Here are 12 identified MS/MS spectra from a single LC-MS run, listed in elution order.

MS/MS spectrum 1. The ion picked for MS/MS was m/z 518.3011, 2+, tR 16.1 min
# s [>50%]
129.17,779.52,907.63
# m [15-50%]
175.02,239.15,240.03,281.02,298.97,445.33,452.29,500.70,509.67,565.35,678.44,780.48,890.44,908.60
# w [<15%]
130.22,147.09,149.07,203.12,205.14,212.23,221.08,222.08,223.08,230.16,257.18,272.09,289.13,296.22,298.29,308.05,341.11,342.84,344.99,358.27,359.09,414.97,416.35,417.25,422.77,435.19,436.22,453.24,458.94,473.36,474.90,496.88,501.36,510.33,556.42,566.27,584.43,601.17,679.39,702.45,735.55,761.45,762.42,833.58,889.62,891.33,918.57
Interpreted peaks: [(175.02, "y1 +R"), (289.13, "y2 +N"), (452.29, "y3 +Y"), (565.35, "y4 +I"), (678.44, "y5 +L"), (779.52, "y6 +T"), (907.63, "y7 +Q"), (257.18, "b2 +KQ"), (358.27, "b3 +T"), (584.43, "b5 +LI"), (272.09, "y2-NH3"), (435.19, "y3-NH3"), (761.45, "y6-H2O"), (889.62, "y7-H2O"), (890.44, "y7-NH3"), (445.33, "y7-H2O++"), (239.15, "b2-H2O"), (556.42, "a5"), (509.67, "p-H2O++"), (566.27, "y4 isotope"), (679.39, "y5 isotope"), (780.48, "y6 isotope"), (891.33, "y7-NH3 isotope"), (908.60, "y7 isotope")]
Sequences that fit:
1) KQTLIYNR	99%
From protein: ATP synthase gamma chain (atpG, A9W2R2)

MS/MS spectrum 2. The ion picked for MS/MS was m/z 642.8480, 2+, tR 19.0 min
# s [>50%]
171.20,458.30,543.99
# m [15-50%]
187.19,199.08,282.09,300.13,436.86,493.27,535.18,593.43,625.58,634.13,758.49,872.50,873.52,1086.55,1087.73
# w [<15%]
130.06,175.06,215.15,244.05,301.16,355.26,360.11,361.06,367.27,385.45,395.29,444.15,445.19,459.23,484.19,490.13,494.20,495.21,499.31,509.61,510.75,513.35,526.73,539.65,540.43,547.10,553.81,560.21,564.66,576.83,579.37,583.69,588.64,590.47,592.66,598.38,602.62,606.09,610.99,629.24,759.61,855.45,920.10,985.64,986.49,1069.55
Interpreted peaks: [(175.06, "y1 +R"), (458.30, "y4 +PGE"), (758.49, "y7 +DGK"), (872.50, "y8 +N"), (436.86, "y8++"), (985.64, "y9 +L"), (493.27, "y9++"), (1086.55, "y10 +T"), (543.99, "y10++"), (593.43, "y11++ +V"), (199.08, "b2 +VV"), (300.13, "b3 +T"), (855.45, "y8-NH3"), (1069.55, "y10-NH3"), (282.09, "b3-H2O"), (395.29, "b4-H2O"), (171.20, "a2"), (385.45, "a4"), (499.31, "a5"), (634.13, "p-H2O++"), (459.23, "y4 isotope"), (759.61, "y7 isotope"), (873.52, "y8 isotope"), (986.49, "y9 isotope"), (1087.73, "y10 isotope")]
Sequences that fit:
1) VVTLNDGKPGER	99%
From protein: Formate dehydrogenase (fdh3B, Q84FZ7)

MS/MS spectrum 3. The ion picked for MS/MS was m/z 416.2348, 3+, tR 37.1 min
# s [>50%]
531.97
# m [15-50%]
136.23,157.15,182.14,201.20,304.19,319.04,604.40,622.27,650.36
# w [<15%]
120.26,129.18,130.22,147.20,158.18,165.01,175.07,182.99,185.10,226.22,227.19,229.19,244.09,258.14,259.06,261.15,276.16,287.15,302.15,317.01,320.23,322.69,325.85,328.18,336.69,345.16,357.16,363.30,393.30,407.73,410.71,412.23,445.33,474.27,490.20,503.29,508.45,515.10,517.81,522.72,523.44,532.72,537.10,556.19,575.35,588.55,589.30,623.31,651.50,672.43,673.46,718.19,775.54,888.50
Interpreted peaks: [(175.07, "y1 +R"), (345.16, "y3 +GL"), (474.27, "y4 +E"), (531.97, "y9++"), (588.55, "y10++ +I"), (185.10, "b2 +AI"), (522.72, "y9-H2O++"), (157.15, "a2 or y1-H2O")]
Sequences that fit:
1) AISRFPTEGLR	99%

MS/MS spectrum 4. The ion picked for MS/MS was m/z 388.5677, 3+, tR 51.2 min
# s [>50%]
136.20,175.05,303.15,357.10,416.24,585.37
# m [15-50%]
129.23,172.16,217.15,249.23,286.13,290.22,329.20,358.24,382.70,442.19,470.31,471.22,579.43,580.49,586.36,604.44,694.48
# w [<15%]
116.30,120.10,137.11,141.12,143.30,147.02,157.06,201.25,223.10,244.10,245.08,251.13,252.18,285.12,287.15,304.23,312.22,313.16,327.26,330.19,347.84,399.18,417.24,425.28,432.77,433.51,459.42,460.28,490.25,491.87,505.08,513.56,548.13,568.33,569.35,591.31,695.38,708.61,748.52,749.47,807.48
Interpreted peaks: [(175.05, "y1 +R"), (303.15, "y2 +K"), (416.24, "y3 +L"), (579.43, "y4 +Y"), (290.22, "y4++"), (694.48, "y5 +D"), (347.84, "y5++"), (807.48, "y6 +L"), (244.10, "b2 +RS"), (357.10, "b3 +L"), (470.31, "b4 +L"), (585.37, "b5 +D"), (748.52, "b6 +Y"), (157.06, "y1-H2O"), (286.13, "y2-NH3"), (399.18, "y3-NH3"), (129.23, "a1"), (329.20, "a3"), (382.70, "p-H2O+++"), (136.20, "immonium Y"), (358.24, "b3 isotope"), (417.24, "y3 isotope"), (586.36, "b5 isotope"), (695.38, "y5 isotope")]
Sequences that fit:
1) RSLLDYLKR	99%
From protein: Small ribosomal subunit protein uS15 (rpsO, A9W8P9)

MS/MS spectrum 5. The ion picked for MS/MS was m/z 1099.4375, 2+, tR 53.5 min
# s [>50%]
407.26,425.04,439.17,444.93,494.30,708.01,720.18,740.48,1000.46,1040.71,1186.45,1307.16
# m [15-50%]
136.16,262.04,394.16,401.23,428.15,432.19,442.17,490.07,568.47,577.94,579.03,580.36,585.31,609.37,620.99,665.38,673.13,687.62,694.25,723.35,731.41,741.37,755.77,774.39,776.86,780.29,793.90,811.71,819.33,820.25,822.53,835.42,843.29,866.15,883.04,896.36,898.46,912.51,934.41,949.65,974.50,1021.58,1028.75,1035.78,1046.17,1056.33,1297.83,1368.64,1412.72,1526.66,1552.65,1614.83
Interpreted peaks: [(439.17, "y3 +YEK"), (740.48, "y6 +TAE"), (974.50, "y8 +FS"), (1186.45, "y10 +PD"), (1412.72, "y12 +PE"), (1526.66, "y14 +GG"), (262.04, "b2 +C[Carbamidomethyl]T"), (425.04, "b3 +Y"), (723.35, "y6-NH3"), (136.16, "immonium Y")]
Sequences that fit:
1) C[Carbamidomethyl]TYC[Carbamidomethyl]SGGPEPDFSTAEYEK	99%
From protein: Formate dehydrogenase (fdh3B, Q84FZ7)

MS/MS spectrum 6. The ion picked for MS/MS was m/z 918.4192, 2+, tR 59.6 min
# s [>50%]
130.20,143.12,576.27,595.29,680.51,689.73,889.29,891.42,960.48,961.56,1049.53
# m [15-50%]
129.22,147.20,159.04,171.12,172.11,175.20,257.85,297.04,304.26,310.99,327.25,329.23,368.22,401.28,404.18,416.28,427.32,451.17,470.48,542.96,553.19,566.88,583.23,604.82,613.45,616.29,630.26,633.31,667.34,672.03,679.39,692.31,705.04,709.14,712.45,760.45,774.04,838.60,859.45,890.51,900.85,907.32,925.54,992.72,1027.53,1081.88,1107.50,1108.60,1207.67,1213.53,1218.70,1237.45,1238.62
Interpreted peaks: [(175.20, "y1 +R"), (304.26, "y2 +E"), (760.45, "y6"), (889.29, "y7 +E"), (960.48, "y8 +A"), (1107.50, "y9 +F"), (171.12, "b2 +VA"), (583.23, "b6-NH3"), (143.12, "a2"), (961.56, "y8 isotope")]
Sequences that fit:
1) VAGNEEEFAEDELVER	90%
From protein: UPF0260 protein BK022_08850 (BK022_08850, A0A1S1P6X7)

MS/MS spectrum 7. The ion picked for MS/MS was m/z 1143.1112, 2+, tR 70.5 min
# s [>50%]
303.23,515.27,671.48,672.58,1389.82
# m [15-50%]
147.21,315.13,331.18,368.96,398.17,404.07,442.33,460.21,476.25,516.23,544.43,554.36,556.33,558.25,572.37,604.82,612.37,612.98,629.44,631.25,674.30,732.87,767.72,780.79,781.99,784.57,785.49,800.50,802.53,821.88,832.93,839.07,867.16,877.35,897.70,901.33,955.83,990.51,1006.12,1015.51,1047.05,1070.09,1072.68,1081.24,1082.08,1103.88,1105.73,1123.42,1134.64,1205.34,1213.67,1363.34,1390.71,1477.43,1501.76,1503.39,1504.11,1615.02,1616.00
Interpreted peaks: [(147.21, "y1 +K"), (515.27, "y5"), (629.44, "y6 +N"), (1015.51, "y10"), (1072.68, "y11 +G"), (1501.76, "y16"), (1615.02, "y17 +I"), (331.18, "b3 +TND"), (572.37, "b5 +KL"), (671.48, "b6 +V"), (784.57, "b7 +I"), (897.70, "b8 +L"), (1213.67, "b12"), (1070.09, "b22++"), (442.33, "b4-NH3"), (554.36, "b5-H2O"), (303.23, "y3 or a3"), (516.23, "y5 isotope"), (1616.00, "y17 isotope")]
Sequences that fit:
1) TNDKLVILGGAMGTTALNPDGVK	99%
From protein: Large ribosomal subunit protein uL10 (rplJ, A9W8N6)

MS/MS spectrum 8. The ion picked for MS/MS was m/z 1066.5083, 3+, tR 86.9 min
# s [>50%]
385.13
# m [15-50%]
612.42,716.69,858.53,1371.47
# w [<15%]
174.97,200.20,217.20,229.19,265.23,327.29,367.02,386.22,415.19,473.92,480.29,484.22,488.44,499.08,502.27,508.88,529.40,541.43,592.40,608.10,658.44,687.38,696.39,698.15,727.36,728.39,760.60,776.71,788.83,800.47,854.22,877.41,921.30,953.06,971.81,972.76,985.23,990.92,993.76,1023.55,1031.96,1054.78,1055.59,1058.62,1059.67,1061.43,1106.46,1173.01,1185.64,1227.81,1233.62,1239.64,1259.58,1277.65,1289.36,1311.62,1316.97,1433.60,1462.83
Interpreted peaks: [(174.97, "y1 +R"), (385.13, "y3 +PL"), (484.22, "y4 +V"), (541.43, "y5 +G"), (612.42, "y6 +A"), (727.36, "y7 +D"), (858.53, "y8 +M"), (1058.62, "y10 +SL"), (658.44, "y13++ +GSL"), (415.19, "b4"), (508.88, "b10++"), (1277.65, "b13 +SSS"), (1259.58, "b13-H2O"), (1061.43, "b22-H2O++"), (386.22, "y3 isotope"), (728.39, "y7 isotope")]
Sequences that fit:
1) VVSEITESNGSSSMASVC[Carbamidomethyl]GGSLSLMDAGVPLR	90%
From protein: Polyribonucleotide nucleotidyltransferase (pnp, A9W8P8)

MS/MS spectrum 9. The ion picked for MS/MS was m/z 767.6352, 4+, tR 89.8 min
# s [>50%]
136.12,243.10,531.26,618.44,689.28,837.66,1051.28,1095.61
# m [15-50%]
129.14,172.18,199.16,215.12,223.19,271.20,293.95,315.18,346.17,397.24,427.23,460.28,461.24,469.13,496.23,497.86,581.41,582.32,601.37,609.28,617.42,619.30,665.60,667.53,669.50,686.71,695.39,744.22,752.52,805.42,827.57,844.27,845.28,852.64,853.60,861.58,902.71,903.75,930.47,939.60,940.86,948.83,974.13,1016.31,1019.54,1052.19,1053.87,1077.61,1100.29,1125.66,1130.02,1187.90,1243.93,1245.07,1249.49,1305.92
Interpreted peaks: [(346.17, "y4"), (460.28, "y5 +N"), (531.26, "y6 +A"), (618.44, "y7 +S"), (689.28, "y8 +A"), (852.64, "y9 +Y"), (939.60, "y10 +S"), (669.50, "y14++"), (902.71, "y19++"), (1243.93, "y26++"), (172.18, "b3 +GGG"), (271.20, "b4 +V"), (469.13, "b6 +PT"), (582.32, "b7 +L"), (695.39, "b8 +I"), (215.12, "y2-NH3"), (601.37, "y7-NH3"), (136.12, "immonium Y"), (461.24, "y5 isotope"), (619.30, "y7 isotope")]
Sequences that fit:
1) GGGVPTLIAIAQDASGNAHDLGLSYASANGGGR	90%
From protein: Ketol-acid reductoisomerase (NADP(+)) (ilvC, A9VZF3)

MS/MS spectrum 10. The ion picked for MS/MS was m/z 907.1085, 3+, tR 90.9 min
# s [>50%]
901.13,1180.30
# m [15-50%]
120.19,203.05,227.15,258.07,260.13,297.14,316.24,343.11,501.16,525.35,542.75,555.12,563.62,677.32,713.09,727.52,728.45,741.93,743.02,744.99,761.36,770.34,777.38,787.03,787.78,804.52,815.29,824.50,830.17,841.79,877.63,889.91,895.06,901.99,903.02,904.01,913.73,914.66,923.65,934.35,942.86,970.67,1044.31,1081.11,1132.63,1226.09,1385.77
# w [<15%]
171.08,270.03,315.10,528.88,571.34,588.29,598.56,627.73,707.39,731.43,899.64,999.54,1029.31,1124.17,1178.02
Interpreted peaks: [(1385.77, "y12"), (528.88, "y14+++ +VV"), (877.63, "y16++ +AV"), (934.35, "y17++ +L"), (999.54, "y18++ +M"), (1081.11, "y19++ +Y"), (1180.30, "y21++ +PT"), (203.05, "b2 +SD"), (260.13, "b3 +G"), (343.11, "b4-H2O"), (901.13, "p-H2O+++")]
Sequences that fit:
1) SDGTPTYMLAVVVDDHDMGVTQVIR	99%
From protein: Glutamate--tRNA ligase 1 (gltX1, A9W910)

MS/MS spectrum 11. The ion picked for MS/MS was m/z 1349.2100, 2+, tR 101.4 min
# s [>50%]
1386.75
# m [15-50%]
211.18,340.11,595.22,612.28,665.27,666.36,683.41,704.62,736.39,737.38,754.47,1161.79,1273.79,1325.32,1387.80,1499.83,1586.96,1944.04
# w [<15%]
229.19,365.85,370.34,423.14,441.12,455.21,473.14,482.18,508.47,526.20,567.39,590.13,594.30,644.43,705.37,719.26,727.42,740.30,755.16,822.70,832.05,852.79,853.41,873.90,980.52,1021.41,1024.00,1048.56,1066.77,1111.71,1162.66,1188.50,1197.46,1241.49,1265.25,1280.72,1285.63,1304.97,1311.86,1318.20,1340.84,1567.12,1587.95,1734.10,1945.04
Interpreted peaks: [(704.62, "y6"), (1161.79, "y11"), (1386.75, "y14 +PGA"), (1499.83, "y15 +L"), (1586.96, "y16 +S"), (1734.10, "y17 +F"), (1944.04, "y19 +PL"), (211.18, "b2 +PL"), (340.11, "b3 +E"), (441.12, "b4 +T"), (612.28, "b6 +GN"), (683.41, "b7 +A"), (754.47, "b8 +A"), (1111.71, "b11 +PLF"), (1311.86, "b13 +SL"), (423.14, "b4-H2O"), (594.30, "b6-H2O"), (595.22, "b6-NH3"), (665.27, "b7-H2O"), (736.39, "b8-H2O"), (737.38, "b8-NH3"), (1162.66, "y11 isotope"), (1387.80, "y14 isotope"), (1587.95, "y16 isotope"), (1945.04, "y19 isotope")]
Sequences that fit:
1) PLETGNAAPLFSLPGAGGETISLESLR	90%

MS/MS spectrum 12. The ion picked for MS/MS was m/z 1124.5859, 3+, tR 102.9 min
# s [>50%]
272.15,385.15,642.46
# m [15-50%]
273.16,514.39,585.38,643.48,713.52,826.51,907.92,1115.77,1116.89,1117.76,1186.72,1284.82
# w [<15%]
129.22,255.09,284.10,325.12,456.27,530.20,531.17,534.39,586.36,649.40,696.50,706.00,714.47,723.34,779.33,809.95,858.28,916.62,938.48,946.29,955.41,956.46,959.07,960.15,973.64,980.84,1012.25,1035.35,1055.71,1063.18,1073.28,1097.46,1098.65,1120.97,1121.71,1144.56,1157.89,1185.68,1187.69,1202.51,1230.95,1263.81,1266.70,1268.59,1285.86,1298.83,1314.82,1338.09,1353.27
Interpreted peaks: [(272.15, "y2 +PR"), (385.15, "y3 +I"), (514.39, "y4 +E"), (585.38, "y5 +A"), (642.46, "y6 +G"), (713.52, "y7 +A"), (826.51, "y8 +I"), (1115.77, "y10 +C[Carbamidomethyl]E"), (1186.72, "y11 +A"), (1314.82, "y12 +Q"), (456.27, "b4"), (1185.68, "b11"), (1284.82, "b12 +V"), (916.62, "b17++"), (696.50, "y7-NH3"), (1098.65, "y10-NH3"), (1266.70, "b12-H2O"), (643.48, "y6 isotope"), (714.47, "y7 isotope"), (1187.69, "y11 isotope"), (1285.86, "b12 isotope")]
Sequences that fit:
1) TKILIDGTEVDVPADYTLLQAC[Carbamidomethyl]EIAGAEIPR	98%

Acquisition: The sample was prepared from Methylorubrum extorquens PA1. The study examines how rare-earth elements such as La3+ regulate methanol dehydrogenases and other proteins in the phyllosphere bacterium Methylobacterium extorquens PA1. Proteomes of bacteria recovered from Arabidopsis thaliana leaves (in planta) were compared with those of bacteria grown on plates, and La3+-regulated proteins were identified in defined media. Conditions of this sample: strain: PA1; material: bacterial cells. Digestion: trypsin. Fragmentation: HCD; instrument: Orbitrap Fusion. Low-resolution MS/MS; allow 0.5 m/z on fragment masses.